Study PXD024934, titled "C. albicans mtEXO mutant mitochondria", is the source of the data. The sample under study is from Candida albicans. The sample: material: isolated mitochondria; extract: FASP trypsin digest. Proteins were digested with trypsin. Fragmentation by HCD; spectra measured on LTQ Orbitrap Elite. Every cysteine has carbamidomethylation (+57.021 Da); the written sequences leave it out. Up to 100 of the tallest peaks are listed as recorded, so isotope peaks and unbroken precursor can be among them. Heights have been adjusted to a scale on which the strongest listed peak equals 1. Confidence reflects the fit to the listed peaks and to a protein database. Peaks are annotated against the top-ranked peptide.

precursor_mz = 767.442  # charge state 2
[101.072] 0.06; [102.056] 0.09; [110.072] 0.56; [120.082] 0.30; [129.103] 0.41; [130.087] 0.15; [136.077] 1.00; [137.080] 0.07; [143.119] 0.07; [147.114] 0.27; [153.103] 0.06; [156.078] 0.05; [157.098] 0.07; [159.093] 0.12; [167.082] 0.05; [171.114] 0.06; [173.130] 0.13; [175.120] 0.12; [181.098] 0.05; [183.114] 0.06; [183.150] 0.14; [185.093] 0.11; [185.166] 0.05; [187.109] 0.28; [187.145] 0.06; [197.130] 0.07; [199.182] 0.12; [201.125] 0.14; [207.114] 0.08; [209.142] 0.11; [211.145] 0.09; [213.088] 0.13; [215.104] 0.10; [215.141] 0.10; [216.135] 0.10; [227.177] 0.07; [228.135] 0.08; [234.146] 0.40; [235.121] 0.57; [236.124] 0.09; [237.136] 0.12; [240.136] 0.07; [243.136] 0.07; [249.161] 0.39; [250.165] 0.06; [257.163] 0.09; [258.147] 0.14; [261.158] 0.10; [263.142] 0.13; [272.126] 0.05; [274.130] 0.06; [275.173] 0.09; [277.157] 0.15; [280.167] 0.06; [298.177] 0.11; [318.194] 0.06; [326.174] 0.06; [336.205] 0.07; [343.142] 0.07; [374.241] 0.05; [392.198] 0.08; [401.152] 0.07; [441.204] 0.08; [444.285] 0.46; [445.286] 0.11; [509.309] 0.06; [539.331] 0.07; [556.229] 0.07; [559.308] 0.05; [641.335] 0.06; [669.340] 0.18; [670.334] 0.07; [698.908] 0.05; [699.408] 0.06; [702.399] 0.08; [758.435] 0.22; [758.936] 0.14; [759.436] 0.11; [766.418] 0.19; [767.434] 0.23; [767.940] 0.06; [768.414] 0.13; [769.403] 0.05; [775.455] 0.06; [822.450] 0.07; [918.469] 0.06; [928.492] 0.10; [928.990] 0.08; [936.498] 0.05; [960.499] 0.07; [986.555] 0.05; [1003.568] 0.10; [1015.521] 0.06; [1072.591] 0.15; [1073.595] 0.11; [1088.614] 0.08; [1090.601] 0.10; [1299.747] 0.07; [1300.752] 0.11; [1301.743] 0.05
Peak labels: 147.114 y1, 234.146 y2, 444.285 y4, 559.308 y5, 986.555 y9, 1299.747 y12, 698.908 y13++, 235.121 b2, 775.455 b7, 1090.601 b10, 1300.752 b12, 129.103 y1-H2O, 130.087 y1-NH3, 216.135 y2-H2O, 1072.591 b10-H2O, 758.435 p-H2O++, 767.434 p++, 280.167 internal PSL-H2O, 298.177 internal PSL, 326.174 internal DPI, 110.072 H immonium, 236.124 b2 M+1, 445.286 y4 M+1, 699.408 y13++ M+1, 758.936 p-H2O++ M+1, 759.436 p-H2O++ M+2, 767.940 p++ M+1, 1073.595 b10-H2O M+1
Proposed sequence: HPSLLNLVTDPISK
Match confidence: almost certain
Theoretical neutral mass: 1532.8562 Da | Matched intensity: 38% | From protein: Arf family guanine nucleotide exchange factor (GEA2, A0A1D8PJ74) | Protein positions: 466-479 | Protein's organism: Candida albicans | Measured neutral mass: 1532.869 Da | Residues the ladder does not order: S3-L5, N6-L7, V8-T9, P11-I12